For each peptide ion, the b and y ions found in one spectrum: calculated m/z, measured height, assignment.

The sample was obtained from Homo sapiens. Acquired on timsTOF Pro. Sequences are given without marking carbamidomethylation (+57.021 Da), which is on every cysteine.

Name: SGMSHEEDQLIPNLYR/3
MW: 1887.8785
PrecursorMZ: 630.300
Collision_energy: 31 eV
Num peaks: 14
437.156 26 b8 2+
501.185 23 b9 2+
557.727 24 b10 2+
565.309 21 y4
566.311 11 y9 2+
662.362 100 y5
695.354 28 y11 2+
758.277 9 b7
775.446 13 y6
873.304 10 b8
888.530 18 y7
1001.363 15 b9
1114.447 19 b10
1227.531 10 b11

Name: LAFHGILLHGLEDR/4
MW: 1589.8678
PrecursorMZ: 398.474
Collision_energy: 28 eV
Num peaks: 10
419.188 11 y3
476.764 22 y8 2+
526.277 13 b5
532.273 17 y4
561.817 29 y10 2+
589.294 100 y5
639.361 20 b6
726.353 34 y6
839.437 21 y7
1122.627 12 y10

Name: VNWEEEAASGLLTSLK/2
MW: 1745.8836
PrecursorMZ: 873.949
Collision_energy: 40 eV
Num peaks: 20
347.229 27 y3
400.198 100 b3
448.277 60 y4
529.241 64 b4
561.361 42 y5
658.283 58 b5
731.466 85 y7
787.326 65 b6
818.498 93 y8
858.363 58 b7
889.535 91 y9
929.400 15 b8
960.572 80 y10
1016.432 77 b9
1073.453 61 b10
1089.615 48 y11
1186.537 50 b11
1218.658 47 y12
1347.700 80 y13
1533.780 46 y14

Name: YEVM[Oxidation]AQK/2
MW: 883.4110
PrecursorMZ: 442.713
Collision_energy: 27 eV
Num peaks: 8
275.171 45 y2
293.113 28 b2
346.208 90 y3
392.182 18 b3
493.244 43 y4
539.217 27 b4
592.312 94 y5
721.355 100 y6

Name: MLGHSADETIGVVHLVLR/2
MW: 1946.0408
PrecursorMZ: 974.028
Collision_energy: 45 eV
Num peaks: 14
387.271 83 y3
439.212 61 b4
500.355 55 y4
526.244 100 b5
597.281 93 b6
712.308 22 b7
736.483 88 y6
841.351 70 b8
892.573 79 y8
1005.657 54 y9
1055.483 25 b10
1106.704 59 y10
1112.504 31 b11
1508.843 82 y14

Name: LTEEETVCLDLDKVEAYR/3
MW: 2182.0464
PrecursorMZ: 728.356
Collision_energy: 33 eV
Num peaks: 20
409.219 28 y3
538.262 43 y4
554.785 65 y9 2+
602.267 5 b5
611.327 53 y10 2+
637.330 86 y5
691.343 46 y11 2+
740.877 37 y12 2+
765.425 43 y6
791.401 20 y13 2+
802.383 35 b7
855.922 73 y14 2+
880.452 37 y7
920.443 39 y15 2+
984.965 100 y16 2+
993.536 10 y8
1035.488 46 y17 2+
1108.563 35 y9
1221.647 29 y10
1381.678 36 y11

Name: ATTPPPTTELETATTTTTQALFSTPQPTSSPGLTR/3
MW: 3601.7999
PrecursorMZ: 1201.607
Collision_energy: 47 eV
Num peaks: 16
543.325 65 y5
621.328 85 y12 2+
666.346 29 b7
717.389 100 y7
767.393 62 b8
896.436 29 b9
915.489 64 y9
1009.520 51 b10
1043.548 51 y10
1096.563 49 y21 2+
1138.563 52 b11
1140.601 32 y11
1147.087 54 y22 2+
1241.648 36 y12
1328.680 61 y13
1613.791 28 b16

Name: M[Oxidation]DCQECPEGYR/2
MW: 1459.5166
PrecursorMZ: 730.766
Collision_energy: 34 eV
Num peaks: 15
263.070 22 b2
395.204 34 y3
423.100 14 b3
524.246 14 y4
551.159 29 b4
621.299 100 y5
680.201 30 b5
781.330 69 y6
840.232 12 b6
910.372 14 y7
1038.431 23 y8
1066.327 10 b8
1123.349 8 b9
1198.462 18 y9
1313.489 8 y10

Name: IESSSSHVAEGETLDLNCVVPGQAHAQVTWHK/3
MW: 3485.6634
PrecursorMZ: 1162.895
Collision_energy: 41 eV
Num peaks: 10
670.367 65 y5
680.349 86 y12 2+
827.389 66 b8
1006.522 31 y8
1027.469 73 b10
1064.497 54 b20 2+
1230.608 31 y22 2+
1330.648 100 y24 2+
1359.692 43 y12
1492.228 86 y27 2+